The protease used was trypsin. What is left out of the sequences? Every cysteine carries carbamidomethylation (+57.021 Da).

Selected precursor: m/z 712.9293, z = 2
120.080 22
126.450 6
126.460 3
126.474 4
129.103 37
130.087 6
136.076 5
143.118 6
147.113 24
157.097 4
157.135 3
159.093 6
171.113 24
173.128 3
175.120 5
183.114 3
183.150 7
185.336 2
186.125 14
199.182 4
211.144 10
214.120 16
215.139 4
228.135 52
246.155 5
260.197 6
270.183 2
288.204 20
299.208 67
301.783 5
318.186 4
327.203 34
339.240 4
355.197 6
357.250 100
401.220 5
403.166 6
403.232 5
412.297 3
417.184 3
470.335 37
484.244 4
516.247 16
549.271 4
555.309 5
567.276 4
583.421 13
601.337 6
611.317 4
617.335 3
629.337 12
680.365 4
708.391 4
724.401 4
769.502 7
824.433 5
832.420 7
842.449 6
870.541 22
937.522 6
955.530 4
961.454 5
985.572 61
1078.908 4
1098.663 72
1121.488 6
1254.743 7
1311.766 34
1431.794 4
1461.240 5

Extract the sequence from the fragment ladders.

At charge 2+, a precursor m/z of 712.9293 gives a neutral mass of 1423.844 Da.

y series, C-terminal end first, starting from the mass of water plus a proton (19.018):
y1 147.113: +128.095 = K
y2 260.197: +113.084 = L/I
y3 357.250: +97.053 = P
y4 470.335: +113.085 = L/I
y5 583.421: +113.086 = L/I
y6 769.502: +186.081 = W
y7 870.541: +101.039 = T
y8 985.572: +115.031 = D
y9 1098.663: +113.091 = L/I
y11 1254.743: +156.080 = a mass that would fit G + V
y12 1311.766: +57.023 = G
From the last y ion up to MH+: 113.09 = L/I

In the b series, reading runs from the N-terminus and begins at a proton (1.007):
b2 171.113: +170.106 = a mass that would fit A + V, or G + L/I
b3 228.135: +57.022 = G
b4 327.203: +99.068 = V
b6 555.309: +228.106 = a mass that would fit D + L/I, or E + V, or M + P
b8 842.449: +287.140 = a mass that would fit M + R, or T + W
b9 955.530: +113.081 = L/I

The peptide assignment is IGGVLDTWLLPLK, for which the calculated mass is 1423.844 Da. The steps do not tell L from I, so the letters chosen there are not shown by the ladders.

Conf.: 99%
Peak annotations:
357.250 y3
1098.663 y9
299.208 a4
985.572 y8
228.135 b3
129.103 y1-H2O
470.335 y4
327.203 b4
1311.766 y12
147.113 y1
171.113 b2
870.541 y7
214.120 internal GGV
516.247 internal LDTW
583.421 y5
211.144 internal LP
769.502 y6
1254.743 y11
183.150 internal LP-CO
159.093 imm(W)
143.118 a2
130.087 y1-NH3
842.449 b8
937.522 b9-H2O
260.197 y2
824.433 b8-H2O
401.220 internal TWL
555.309 b6
339.240 y3-H2O
955.530 b9
157.097 internal GV
270.183 internal GVL